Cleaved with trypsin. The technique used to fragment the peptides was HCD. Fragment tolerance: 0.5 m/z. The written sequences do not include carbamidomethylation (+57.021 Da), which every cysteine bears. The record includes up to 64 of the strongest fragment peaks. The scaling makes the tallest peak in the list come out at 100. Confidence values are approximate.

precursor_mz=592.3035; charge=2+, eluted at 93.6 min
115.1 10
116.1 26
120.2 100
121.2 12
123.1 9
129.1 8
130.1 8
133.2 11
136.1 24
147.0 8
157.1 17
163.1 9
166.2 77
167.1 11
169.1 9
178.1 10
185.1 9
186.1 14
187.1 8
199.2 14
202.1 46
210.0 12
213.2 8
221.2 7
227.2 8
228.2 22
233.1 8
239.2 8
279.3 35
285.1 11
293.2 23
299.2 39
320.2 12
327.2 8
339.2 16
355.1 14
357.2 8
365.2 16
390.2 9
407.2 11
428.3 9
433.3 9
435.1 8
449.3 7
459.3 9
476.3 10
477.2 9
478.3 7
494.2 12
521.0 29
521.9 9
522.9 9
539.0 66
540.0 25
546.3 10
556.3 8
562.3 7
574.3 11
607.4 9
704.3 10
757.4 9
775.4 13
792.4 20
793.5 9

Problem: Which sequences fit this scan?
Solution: SNYELNAILF, 99%

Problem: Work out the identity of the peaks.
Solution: immonium F 120.2, y1+ 166.2, b2+ 202.1, y2+ 279.3, immonium Y 136.1, b7+ 792.4, b3+ 365.2, b7-NH3+ 775.4, b4+ 494.2, b6-NH3+ 704.3, b4-H2O+ 476.3, b2-NH3+ 185.1, b7+ M+1 793.5, b5+ 607.4

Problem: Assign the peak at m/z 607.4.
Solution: At m/z 607.4 the ion is b5+, which denotes the first 5 residues (SNYEL), charge 1+.

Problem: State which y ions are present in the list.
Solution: y1 and y2.